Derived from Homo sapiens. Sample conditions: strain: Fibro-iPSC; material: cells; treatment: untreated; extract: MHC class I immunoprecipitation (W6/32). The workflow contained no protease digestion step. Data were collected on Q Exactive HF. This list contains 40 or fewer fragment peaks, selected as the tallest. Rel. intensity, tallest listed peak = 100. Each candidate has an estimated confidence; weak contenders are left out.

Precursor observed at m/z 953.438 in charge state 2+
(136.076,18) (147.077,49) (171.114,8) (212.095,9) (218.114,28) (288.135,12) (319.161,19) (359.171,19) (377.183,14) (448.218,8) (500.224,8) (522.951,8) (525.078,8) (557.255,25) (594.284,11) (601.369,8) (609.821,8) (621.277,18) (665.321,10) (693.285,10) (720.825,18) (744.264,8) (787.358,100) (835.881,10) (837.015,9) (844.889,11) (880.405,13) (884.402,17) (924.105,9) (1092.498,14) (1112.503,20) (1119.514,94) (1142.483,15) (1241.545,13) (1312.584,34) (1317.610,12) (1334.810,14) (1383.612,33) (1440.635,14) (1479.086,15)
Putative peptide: VAGDSKNDPPMEAAGFTAQ
Assignment confidence: high, 99%
Modified residues: none | Elemental formula: C80H124N22O30S | Matched intensity: 68% | Bonds covered: 10 of 18 | Stretches of unproven order: V1-A2, G3-D8, P9-M11
Annotation: 147.08 -> y1, 218.11 -> y2, 319.16 -> y3, 594.28 -> y6, 665.32 -> y7, 1119.51 -> y11, 171.11 -> b2, 787.36 -> b8, 1112.50 -> b11, 1241.55 -> b12, 621.28 -> b12++, 1312.58 -> b13, 1383.61 -> b14, 1440.64 -> b15, 720.83 -> b15++, 844.89 -> b17++, 880.41 -> b18++, 448.22 -> y4-H2O, 835.88 -> b17-H2O++, 377.18 -> AGFT internal